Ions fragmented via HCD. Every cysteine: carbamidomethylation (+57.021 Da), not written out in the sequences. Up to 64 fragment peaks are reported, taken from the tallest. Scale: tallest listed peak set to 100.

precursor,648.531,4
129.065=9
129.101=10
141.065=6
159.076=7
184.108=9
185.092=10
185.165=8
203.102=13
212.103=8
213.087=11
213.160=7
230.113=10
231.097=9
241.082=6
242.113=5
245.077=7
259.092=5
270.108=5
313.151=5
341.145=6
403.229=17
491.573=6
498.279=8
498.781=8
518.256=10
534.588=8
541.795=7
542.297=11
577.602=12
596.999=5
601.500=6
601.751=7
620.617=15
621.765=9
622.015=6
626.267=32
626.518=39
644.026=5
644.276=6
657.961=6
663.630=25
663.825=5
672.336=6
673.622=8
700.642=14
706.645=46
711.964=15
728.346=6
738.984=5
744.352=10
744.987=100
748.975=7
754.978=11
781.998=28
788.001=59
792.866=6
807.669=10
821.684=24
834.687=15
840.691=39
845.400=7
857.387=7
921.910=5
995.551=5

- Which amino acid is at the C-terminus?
  Valine, written V.

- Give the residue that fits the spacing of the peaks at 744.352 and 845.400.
  Gap: 101.048 | Match: threonine (T) | Residue mass: 101.048

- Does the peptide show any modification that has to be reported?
  No, nothing to report.

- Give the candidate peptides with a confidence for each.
  AGTEDEEEEEEGRRETPEDREV (0.99)

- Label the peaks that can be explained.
  129.065 b2; 141.065 internal GT-H2O; 159.076 internal GT; 203.102 internal TE-CO; 212.103 b3-H2O; 213.087 internal TE-H2O; 230.113 b3; 231.097 internal TE; 241.082 internal EE-H2O; 245.077 internal ED; 259.092 internal EE; 341.145 b4-H2O; 403.229 y3; 491.573 y12+++; 518.256 y4; 534.588 y13+++; 577.602 y14+++; 620.617 y15+++; 644.026 p-H2O++++; 644.276 p-NH3++++; 663.630 y16+++; 663.825 y11-NH3++; 672.336 y11++; 706.645 y17+++; 728.346 y12-NH3++; 744.352 y6; 744.987 y18+++; 788.001 y19+++; 792.866 y13-NH3++; 821.684 y20+++; 840.691 y21+++; 845.400 y7; 857.387 y14-NH3++; 921.910 y15-NH3++

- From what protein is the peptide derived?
  Proteasome assembly chaperone 1 (PSMG1, O95456), residues 16 to 37.

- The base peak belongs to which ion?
  Identity of m/z 744.987: y18+++ - the last 18 residues (DEEEEEEGRRETPEDREV), charge 3+.

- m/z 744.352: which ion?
  m/z 744.352 is labelled y6, which refers to the last 6 residues (PEDREV), charge 1+.